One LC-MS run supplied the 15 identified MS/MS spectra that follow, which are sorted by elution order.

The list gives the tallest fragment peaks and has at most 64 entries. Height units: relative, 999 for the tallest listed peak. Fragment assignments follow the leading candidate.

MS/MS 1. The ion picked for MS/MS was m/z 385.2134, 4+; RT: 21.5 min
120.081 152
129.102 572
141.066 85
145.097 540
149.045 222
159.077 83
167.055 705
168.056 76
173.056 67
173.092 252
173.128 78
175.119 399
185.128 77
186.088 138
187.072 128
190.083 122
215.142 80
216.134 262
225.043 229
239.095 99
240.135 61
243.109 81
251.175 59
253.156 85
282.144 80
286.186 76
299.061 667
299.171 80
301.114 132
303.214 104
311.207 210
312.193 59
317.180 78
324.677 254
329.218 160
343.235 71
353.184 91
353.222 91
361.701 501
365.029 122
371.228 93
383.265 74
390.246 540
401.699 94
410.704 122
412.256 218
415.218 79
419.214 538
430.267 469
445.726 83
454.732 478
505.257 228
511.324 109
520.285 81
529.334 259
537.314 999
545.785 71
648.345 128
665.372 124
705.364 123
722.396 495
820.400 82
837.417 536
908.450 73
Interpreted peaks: 175.119 y1; 303.214 y2; 390.246 y3; 537.314 y4; 665.372 y5; 722.396 y6; 361.701 y6++; 837.417 y7; 419.214 y7++; 908.450 y8; 454.732 y8++; 505.257 y9++; 216.134 b2; 329.218 b3; 430.267 b4; 529.334 b5; 286.186 y2-NH3; 520.285 y4-NH3; 648.345 y5-NH3; 324.677 y5-NH3++; 705.364 y6-NH3; 353.184 y6-NH3++; 820.400 y7-NH3; 410.704 y7-NH3++; 445.726 y8-H2O++; 545.785 y10-H2O++; 311.207 b3-H2O; 312.193 b3-NH3; 412.256 b4-H2O; 511.324 b5-H2O; 145.097 TA-CO internal; 159.077 AD-CO internal; 173.056 DG internal; 173.092 TA internal; 186.088 GQ internal; 187.072 AD internal; 301.114 DGQ internal; 343.235 KIT internal; 120.081 immonium F
Hits:
1. SKITVTADGQFSKR (very strong)
Explained intensity: 70%
Order taken from the database: S1-K2

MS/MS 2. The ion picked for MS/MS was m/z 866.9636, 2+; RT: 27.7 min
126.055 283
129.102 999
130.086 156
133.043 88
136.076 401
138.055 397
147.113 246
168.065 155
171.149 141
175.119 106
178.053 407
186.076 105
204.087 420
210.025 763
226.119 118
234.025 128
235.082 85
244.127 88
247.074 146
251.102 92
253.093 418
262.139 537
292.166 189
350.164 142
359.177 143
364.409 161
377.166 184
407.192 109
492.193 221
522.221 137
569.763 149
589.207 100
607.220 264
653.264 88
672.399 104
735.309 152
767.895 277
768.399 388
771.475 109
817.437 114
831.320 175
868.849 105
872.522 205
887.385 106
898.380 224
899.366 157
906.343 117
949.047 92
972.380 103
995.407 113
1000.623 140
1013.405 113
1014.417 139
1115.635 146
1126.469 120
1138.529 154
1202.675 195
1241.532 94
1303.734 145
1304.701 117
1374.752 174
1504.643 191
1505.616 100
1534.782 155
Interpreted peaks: 175.119 y1; 672.399 y6; 771.475 y7; 872.522 y8; 1000.623 y9; 1115.635 y10; 1202.675 y11; 1303.734 y12; 1374.752 y13; 1534.782 y14; 767.895 y14++; 817.437 y15++; 359.177 b3; 171.149 a2; 133.043 immonium C(cam); 768.399 y14++ isotope
Hits:
1. VVC[Carbamidomethyl]ATSDKTVAVEVVR (very strong)
Explained intensity: 21%
Order taken from the database: A11-V15

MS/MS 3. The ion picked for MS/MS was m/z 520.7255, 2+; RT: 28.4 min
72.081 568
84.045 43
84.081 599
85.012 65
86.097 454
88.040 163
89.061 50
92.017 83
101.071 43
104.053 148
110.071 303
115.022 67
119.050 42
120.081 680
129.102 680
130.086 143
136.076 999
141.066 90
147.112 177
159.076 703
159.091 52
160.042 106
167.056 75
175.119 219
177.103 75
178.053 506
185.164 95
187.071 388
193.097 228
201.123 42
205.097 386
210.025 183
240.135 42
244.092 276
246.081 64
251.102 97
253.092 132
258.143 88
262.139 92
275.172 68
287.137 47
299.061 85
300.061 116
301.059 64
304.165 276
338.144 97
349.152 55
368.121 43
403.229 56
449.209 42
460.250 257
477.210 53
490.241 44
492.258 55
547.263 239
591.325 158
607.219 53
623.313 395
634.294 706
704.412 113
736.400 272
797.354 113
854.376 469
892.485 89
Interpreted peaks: 175.119 y1; 304.165 y2; 490.241 y3; 547.263 y4; 634.294 y5; 797.354 y6; 854.376 y7; 187.071 b2; 244.092 b3; 287.137 y2-NH3; 88.040 a1; 159.076 a2; 84.045 immonium E-H2O; 136.076 immonium Y; 159.091 immonium W
Hits:
1. DAGYSGWER (very strong)
Explained intensity: 36%
Order taken from the database: D1-A2
Likely interfering peptide: FGVIYGGAQK [z=2] - 147.112 y1; 205.097 b2; 275.172 y2; 403.229 y4; 460.250 y5; 623.313 y6; 736.400 y7; 892.485 y9

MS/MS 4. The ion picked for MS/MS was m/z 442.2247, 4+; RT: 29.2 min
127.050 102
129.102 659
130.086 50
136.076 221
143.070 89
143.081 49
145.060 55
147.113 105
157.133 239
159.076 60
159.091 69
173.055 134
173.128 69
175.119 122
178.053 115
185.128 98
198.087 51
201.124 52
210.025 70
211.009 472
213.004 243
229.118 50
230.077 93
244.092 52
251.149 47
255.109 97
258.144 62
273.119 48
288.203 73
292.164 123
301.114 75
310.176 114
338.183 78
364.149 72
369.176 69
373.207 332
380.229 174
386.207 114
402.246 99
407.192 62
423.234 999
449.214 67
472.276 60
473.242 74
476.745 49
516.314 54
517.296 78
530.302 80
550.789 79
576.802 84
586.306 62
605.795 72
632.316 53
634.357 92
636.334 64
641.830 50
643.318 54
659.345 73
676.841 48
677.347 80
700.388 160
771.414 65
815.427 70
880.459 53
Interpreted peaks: 310.176 y2; 473.242 y3; 815.427 y6; 476.745 y7++; 576.802 y9++; 676.841 y11++; 292.164 y2-H2O; 632.316 y10-H2O++; 258.144 a3; 136.076 immonium Y
Hits:
1. LGDGAAESLHVKDYKY (strong)
Explained intensity: 12%
Order taken from the database: L1-A5, A6-E7, S8-L9, V11-D13, K15-Y16

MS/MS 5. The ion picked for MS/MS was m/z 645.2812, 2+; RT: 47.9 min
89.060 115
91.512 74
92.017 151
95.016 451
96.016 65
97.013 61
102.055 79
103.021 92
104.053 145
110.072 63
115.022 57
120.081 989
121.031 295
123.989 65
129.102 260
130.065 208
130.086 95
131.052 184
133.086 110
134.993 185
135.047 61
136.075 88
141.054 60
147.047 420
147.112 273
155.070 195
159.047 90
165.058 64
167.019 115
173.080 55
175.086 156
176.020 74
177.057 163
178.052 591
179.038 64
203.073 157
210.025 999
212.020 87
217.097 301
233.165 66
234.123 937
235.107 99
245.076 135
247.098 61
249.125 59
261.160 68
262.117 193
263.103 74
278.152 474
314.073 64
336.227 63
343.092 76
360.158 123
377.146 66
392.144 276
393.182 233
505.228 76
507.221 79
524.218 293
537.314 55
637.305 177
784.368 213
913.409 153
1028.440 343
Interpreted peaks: 147.112 y1; 278.152 y2; 393.182 y3; 524.218 y4; 637.305 y5; 784.368 y6; 913.409 y7; 1028.440 y8; 262.117 b2; 377.146 b3; 129.102 y1-H2O; 130.086 y1-NH3; 234.123 a2; 360.158 LMD internal; 392.144 FDE internal; 505.228 DEFL internal; 507.221 FLMD internal; 102.055 immonium E; 104.053 immonium M; 120.081 immonium F
Hits:
1. NFDEFLMDMK (very strong)
Explained intensity: 45%
Species: Arabidopsis thaliana
Order taken from the database: N1-F2

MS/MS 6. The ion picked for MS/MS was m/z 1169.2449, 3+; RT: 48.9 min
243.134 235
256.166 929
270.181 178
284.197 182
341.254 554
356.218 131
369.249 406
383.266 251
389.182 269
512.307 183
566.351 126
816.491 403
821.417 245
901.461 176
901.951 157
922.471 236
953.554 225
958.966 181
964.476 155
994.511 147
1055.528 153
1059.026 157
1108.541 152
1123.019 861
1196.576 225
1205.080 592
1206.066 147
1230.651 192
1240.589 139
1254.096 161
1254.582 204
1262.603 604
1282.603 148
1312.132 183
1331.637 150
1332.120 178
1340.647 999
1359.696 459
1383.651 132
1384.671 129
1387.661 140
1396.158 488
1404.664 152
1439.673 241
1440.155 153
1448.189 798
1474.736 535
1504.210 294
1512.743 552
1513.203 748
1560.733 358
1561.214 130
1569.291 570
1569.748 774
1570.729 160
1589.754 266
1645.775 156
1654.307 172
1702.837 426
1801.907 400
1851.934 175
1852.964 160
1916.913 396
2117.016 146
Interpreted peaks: 816.491 y7; 953.554 y8; 1230.651 y10; 1359.696 y11; 1474.736 y12; 1589.754 y13; 1702.837 y14; 1801.907 y15; 901.461 y15++; 1916.913 y16; 958.966 y16++; 2117.016 y18; 1059.026 y18++; 1205.080 y20++; 1262.603 y21++; 1312.132 y22++; 1340.647 y23++; 1404.664 y24++; 1448.189 y25++; 1654.307 y29++; 256.166 b3; 369.249 b4; 1196.576 y20-NH3++; 1254.096 y21-NH3++; 1331.637 y23-H2O++; 1332.120 y23-NH3++; 1396.158 y24-NH3++; 1439.673 y25-NH3++; 1504.210 y26-NH3++; 1560.733 y27-NH3++; 1645.775 y29-NH3++; 341.254 a4; 243.134 LE internal; 270.181 VGI internal; 284.197 GIL internal; 356.218 ILE internal; 383.266 VGIL internal
Hits:
1. VVGILESQGVDYETVDVLDDEYNHGLRETLK (very strong)
Explained intensity: 64%
Order taken from the database: L5-E6, Y12-E13, T14-V15, Y22-N23, G25-K31

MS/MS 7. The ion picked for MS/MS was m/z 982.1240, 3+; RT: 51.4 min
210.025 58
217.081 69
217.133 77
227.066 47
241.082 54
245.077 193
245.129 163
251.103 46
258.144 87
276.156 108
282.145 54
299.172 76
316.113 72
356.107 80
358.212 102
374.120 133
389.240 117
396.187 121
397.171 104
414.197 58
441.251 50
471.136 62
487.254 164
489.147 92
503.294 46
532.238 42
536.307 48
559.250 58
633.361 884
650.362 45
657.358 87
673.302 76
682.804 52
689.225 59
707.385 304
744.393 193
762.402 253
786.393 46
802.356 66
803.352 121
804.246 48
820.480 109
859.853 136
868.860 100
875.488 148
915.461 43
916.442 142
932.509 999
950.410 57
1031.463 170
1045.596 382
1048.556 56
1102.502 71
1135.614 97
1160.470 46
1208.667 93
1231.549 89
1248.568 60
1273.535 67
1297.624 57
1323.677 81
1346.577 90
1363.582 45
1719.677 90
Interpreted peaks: 276.156 y2; 389.240 y3; 536.307 y4; 633.361 y5; 762.402 y6; 875.488 y7; 932.509 y8; 1045.596 y9; 1208.667 y10; 1323.677 y11; 299.172 b3; 414.197 b4; 1248.568 b11; 868.860 b15++; 258.144 y2-H2O; 744.393 y6-H2O; 282.145 b3-NH3; 396.187 b4-H2O; 397.171 b4-NH3; 559.250 b5-H2O; 803.352 b7-NH3; 915.461 b8-H2O; 916.442 b8-NH3; 1031.463 b9-NH3; 1102.502 b10-NH3; 1231.549 b11-NH3; 1346.577 b12-NH3; 673.302 b12-H2O++; 1719.677 b15-NH3; 859.853 b15-H2O++; 217.081 ED-CO internal; 217.133 PF-CO internal; 227.066 ED-H2O internal; 245.077 ED internal; 245.129 PF internal; 316.113 DAE internal; 356.107 EDE-H2O internal; 358.212 PFI internal; 374.120 EDE internal; 487.254 IEPF internal; 489.147 DEED internal
Hits:
1. QGLDYKDIDAEDEEDYLGIEPFIEK (very strong)
Explained intensity: 80%
Order taken from the database: Q1-L3, Y5-E11, D12-E14, E24-K25

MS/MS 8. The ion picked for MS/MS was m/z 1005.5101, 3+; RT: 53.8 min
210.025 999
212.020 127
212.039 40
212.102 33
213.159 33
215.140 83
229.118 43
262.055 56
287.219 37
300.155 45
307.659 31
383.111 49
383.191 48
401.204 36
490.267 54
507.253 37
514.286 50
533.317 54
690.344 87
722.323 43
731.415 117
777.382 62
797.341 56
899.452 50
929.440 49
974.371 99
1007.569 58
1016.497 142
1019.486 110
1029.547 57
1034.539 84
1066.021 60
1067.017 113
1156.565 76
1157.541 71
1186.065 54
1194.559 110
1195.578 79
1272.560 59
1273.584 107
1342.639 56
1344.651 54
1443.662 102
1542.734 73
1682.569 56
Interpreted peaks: 533.317 y4; 777.382 y6; 1019.486 y9; 1156.565 y10; 1342.639 y12; 1443.662 y13; 722.323 y13++; 1542.734 y14; 1016.497 y19++; 1066.021 y20++; 215.140 b2; 514.286 b5; 1186.065 y22-NH3++; 300.155 LDA internal
Hits:
1. TILDAIEQVGGIYVVTADHGNAEDMVKR (strong)
Explained intensity: 26%
Order taken from the database: T1-I2, L3-A5, I6-Q8, G10-V14, A17-D18, G20-A22, E23-D24, M25-R28

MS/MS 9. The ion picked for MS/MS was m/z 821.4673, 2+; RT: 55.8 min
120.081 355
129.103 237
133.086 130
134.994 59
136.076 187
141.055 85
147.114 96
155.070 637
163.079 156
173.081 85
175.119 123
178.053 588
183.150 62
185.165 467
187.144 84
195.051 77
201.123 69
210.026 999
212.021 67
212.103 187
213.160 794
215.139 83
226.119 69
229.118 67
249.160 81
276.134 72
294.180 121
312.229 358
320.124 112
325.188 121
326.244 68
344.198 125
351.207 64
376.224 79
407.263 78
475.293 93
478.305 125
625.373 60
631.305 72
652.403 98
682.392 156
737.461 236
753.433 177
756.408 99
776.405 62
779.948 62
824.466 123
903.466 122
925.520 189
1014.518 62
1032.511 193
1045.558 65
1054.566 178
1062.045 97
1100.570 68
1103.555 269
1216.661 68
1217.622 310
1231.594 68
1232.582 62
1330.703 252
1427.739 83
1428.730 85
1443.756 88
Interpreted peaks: 147.114 y1; 294.180 y2; 407.263 y3; 478.305 y4; 625.373 y5; 682.392 y6; 753.433 y7; 824.466 y8; 925.520 y9; 1054.566 y10; 1217.622 y11; 1330.703 y12; 213.160 b2; 312.229 b3; 129.103 y1-H2O; 185.165 a2; 276.134 AGF internal; 326.244 LVL internal; 376.224 VLY internal; 120.081 immonium F; 136.076 immonium Y
Hits:
1. VLVLYETAAGFALFK (very strong)
Explained intensity: 42%
Species: Arabidopsis thaliana
Order taken from the database: V1-L2

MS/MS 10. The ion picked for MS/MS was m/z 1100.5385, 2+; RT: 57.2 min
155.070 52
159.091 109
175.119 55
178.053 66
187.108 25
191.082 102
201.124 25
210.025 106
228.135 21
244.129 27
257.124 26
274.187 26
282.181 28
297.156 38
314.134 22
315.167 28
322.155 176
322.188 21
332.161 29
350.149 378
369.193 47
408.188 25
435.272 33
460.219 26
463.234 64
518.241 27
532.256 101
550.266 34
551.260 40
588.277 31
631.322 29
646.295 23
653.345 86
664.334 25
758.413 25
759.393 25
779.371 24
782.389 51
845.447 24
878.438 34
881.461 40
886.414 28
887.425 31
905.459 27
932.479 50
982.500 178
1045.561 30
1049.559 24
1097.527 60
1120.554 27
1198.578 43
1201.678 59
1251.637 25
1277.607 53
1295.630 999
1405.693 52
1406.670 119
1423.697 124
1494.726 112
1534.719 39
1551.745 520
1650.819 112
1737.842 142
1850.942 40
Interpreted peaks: 175.119 y1; 322.188 y2; 435.272 y3; 653.345 y5; 782.389 y6; 881.461 y7; 982.500 y8; 1097.527 y9; 1198.578 y10; 1295.630 y11; 1423.697 y12; 1494.726 y13; 1551.745 y14; 1650.819 y15; 1737.842 y16; 1850.942 y17; 350.149 b2; 463.234 b3; 550.266 b4; 905.459 b8; 1277.607 y11-H2O; 1405.693 y12-H2O; 1406.670 y12-NH3; 1534.719 y14-NH3; 532.256 b4-H2O; 631.322 b5-H2O; 322.155 a2; 187.108 SV internal; 201.124 LS internal; 228.135 VGA internal; 244.129 SVG internal; 257.124 GAQ internal; 297.156 AQP internal; 314.134 PTD internal; 315.167 SVGA internal; 159.091 immonium W
Hits:
1. YWLSVGAQPTDTVESMLFR (very strong)
Explained intensity: 79%
Order taken from the database: Y1-W2, S15-M16

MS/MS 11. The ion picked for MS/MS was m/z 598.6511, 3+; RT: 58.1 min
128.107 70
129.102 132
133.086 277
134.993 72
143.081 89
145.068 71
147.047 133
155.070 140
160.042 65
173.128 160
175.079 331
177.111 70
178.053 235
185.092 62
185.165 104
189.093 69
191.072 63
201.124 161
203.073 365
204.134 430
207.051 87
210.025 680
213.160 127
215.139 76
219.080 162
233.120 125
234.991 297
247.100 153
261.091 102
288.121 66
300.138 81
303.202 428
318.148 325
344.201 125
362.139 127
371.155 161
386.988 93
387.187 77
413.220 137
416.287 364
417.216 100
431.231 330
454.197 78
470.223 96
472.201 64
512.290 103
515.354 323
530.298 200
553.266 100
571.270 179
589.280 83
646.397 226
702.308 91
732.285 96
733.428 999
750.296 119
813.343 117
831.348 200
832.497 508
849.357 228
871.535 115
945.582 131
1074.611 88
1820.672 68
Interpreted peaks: 204.134 y2; 303.202 y3; 416.287 y4; 515.354 y5; 646.397 y6; 733.428 y7; 832.497 y8; 945.582 y9; 1074.611 y10; 201.124 b2; 387.187 b4; 589.280 b6; 849.357 b8; 129.102 y1-H2O; 470.223 b5-H2O; 571.270 b6-H2O; 702.308 b7-H2O; 831.348 b8-H2O; 173.128 a2; 185.165 IV-CO internal; 213.160 IV internal; 219.080 SM internal; 261.091 ME internal; 288.121 TDA internal; 300.138 VSM-H2O internal; 318.148 VSM internal; 344.201 MVL internal; 362.139 TME internal; 417.216 VSMV internal; 431.231 IVSM internal
Hits:
1. VTDATTMEIVSMVLVGK (very strong)
Explained intensity: 57%
Order taken from the database: V1-T2, D3-A4, G16-K17

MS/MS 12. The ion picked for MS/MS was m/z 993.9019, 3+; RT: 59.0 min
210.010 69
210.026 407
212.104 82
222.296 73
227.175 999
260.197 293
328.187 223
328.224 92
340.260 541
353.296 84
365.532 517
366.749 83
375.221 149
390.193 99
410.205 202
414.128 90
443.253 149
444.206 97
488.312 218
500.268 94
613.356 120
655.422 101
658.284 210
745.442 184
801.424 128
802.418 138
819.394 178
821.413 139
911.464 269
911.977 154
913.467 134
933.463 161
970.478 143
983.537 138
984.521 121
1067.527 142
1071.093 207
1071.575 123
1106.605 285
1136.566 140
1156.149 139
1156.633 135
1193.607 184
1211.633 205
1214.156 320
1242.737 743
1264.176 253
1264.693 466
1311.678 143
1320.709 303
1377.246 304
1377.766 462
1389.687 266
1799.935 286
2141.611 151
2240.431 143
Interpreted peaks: 260.197 y2; 375.221 y3; 488.312 y4; 745.442 y6; 1242.737 y11; 1071.093 y19++; 1106.605 y20++; 1156.149 y21++; 1264.176 y23++; 1320.709 y24++; 1377.246 y25++; 227.175 b2; 340.260 b3; 613.356 y11-NH3++; 328.224 LLT internal; 443.253 LLTD internal
Hits:
1. LILLTDVAGILENKEDPSSLIKEIDIK (strong)
Explained intensity: 41%
Order taken from the database: T5-D6, G9-D16, P17-I21, K22-E23, I26-K27

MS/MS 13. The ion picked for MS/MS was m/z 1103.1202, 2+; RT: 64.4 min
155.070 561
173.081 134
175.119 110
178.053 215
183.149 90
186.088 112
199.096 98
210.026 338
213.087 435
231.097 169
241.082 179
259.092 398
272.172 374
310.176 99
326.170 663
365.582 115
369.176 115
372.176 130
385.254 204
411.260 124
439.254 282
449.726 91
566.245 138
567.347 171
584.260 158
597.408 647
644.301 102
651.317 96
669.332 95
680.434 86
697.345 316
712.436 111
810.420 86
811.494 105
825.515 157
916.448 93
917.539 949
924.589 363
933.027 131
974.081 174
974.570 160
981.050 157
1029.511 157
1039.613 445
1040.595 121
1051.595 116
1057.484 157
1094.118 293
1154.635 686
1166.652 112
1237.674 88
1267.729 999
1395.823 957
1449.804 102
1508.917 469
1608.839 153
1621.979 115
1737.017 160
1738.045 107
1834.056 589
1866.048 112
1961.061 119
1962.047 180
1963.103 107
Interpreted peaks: 175.119 y1; 272.172 y2; 385.254 y3; 597.408 y5; 712.436 y6; 825.515 y7; 924.589 y8; 1039.613 y9; 1154.635 y10; 1267.729 y11; 1395.823 y12; 1508.917 y13; 1621.979 y14; 811.494 y14++; 1737.017 y15; 1834.056 y16; 917.539 y16++; 974.081 y17++; 259.092 b2; 372.176 b3; 584.260 b5; 697.345 b6; 810.420 b7; 1051.595 b9; 1608.839 b14; 241.082 b2-H2O; 566.245 b5-H2O; 231.097 a2; 1094.118 parent-H2O++; 213.087 PD internal; 326.170 IPD internal; 439.254 IPDL internal; 567.347 PDLLK internal; 680.434 PDLLKL internal
Hits:
1. EEIPDLLKLDDVIDLVIPR (very strong)
Explained intensity: 73%
Order taken from the database: L15-V16

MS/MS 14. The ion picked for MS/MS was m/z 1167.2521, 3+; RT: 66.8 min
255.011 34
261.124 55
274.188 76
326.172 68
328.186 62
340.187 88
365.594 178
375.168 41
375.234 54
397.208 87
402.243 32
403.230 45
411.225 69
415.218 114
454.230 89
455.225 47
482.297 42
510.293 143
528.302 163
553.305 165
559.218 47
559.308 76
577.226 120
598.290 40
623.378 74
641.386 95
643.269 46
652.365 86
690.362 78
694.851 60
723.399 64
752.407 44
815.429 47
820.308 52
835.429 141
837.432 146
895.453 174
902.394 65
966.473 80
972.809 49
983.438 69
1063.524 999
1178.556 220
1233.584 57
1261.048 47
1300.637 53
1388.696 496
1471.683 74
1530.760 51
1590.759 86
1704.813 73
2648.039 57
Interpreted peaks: 274.188 y2; 403.230 y3; 690.362 y6; 837.432 y7; 966.473 y8; 1063.524 y9; 1178.556 y10; 1388.696 y12; 694.851 y12++; 1590.759 y14; 1704.813 y15; 415.218 b4; 528.302 b5; 641.386 b6; 397.208 b4-H2O; 510.293 b5-H2O; 623.378 b6-H2O; 261.124 PY internal; 326.172 DPI internal; 328.186 LVD internal; 340.187 LPE internal; 375.168 PYN internal; 454.230 PEIN internal; 577.226 PYNSD internal; 652.365 PEINVV internal
Hits:
1. SLVDLLPEINVVAGDPYNSDPIDPEFMGVEVR (strong)
Explained intensity: 66%
Order taken from the database: S1-D4, P7-Y17, S19-D20, P21-I22, M27-V29, V31-R32

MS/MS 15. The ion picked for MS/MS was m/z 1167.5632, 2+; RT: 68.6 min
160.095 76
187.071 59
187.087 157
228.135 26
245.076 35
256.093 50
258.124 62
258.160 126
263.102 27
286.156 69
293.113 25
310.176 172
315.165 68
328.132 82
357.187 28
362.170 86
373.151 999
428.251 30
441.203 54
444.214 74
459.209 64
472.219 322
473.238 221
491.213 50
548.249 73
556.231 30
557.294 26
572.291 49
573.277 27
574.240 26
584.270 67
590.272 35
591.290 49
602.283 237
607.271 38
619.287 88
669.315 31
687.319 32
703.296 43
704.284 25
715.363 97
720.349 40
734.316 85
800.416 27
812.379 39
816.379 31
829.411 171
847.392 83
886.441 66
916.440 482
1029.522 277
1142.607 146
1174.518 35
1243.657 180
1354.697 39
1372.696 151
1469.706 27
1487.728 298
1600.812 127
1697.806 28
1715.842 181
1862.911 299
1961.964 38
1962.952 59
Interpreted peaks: 310.176 y2; 473.238 y3; 602.283 y4; 715.363 y5; 829.411 y6; 916.440 y7; 1029.522 y8; 1142.607 y9; 1243.657 y10; 1372.696 y11; 1487.728 y12; 1600.812 y13; 1715.842 y14; 1862.911 y15; 1961.964 y16; 187.071 b2; 373.151 b3; 472.219 b4; 619.287 b5; 734.316 b6; 847.392 b7; 584.270 y4-H2O; 812.379 y6-NH3; 1354.697 y11-H2O; 1469.706 y12-H2O; 1697.806 y14-H2O; 1174.518 b10-H2O; 591.290 a5; 228.135 NI internal; 245.076 DE internal; 258.124 AW internal; 258.160 WV-CO internal; 263.102 FD internal; 286.156 WV internal; 293.113 EY internal; 315.165 LSN internal; 362.170 VFD internal; 428.251 LLSN internal; 459.209 IDET internal; 491.213 FDID internal; 548.249 WVFD internal; 1962.952 y16 isotope
Hits:
1. DAWVFDIDETLLSNIEYYK (very strong)
Explained intensity: 85%
Order taken from the database: D1-A2, Y18-K19

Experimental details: The sample was sourced from Arabidopsis thaliana. Conditions of this sample: strain: Col-0; material: seedlings; time: 2 weeks old. Digest: trypsin. The instrument in this experiment was Q Exactive; ions were fragmented by HCD.